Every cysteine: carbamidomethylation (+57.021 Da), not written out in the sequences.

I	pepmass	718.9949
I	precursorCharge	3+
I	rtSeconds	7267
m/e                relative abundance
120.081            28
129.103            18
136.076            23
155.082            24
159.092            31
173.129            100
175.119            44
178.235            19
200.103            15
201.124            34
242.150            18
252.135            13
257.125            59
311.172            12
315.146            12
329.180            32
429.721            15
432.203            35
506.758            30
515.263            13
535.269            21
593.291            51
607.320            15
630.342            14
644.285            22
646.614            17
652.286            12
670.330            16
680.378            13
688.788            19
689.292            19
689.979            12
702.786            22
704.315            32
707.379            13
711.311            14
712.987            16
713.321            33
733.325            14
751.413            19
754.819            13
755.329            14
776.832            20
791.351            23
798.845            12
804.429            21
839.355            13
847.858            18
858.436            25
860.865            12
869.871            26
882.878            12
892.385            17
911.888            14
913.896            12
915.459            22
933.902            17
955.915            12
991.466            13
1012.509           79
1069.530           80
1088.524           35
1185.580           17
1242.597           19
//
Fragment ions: -
Peptide call: unassigned

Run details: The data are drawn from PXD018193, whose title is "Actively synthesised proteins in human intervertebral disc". Sampled organism(s): Homo sapiens. Experimental condition: material: annulus fibrosus; clinical group: adolescent idiopathic scoliosis (young, non-degenerated); treatment: ex vivo explant culture with heavy arginine and lysine in hypoxia (1% oxygen); time: 7 days; medium: arginine- and lysine-free alpha-MEM with 10% dialysed FBS, Arg6 and Lys4. Protein digestion was performed with trypsin. MS2 spectra: HCD, acquired on Orbitrap Fusion Lumos.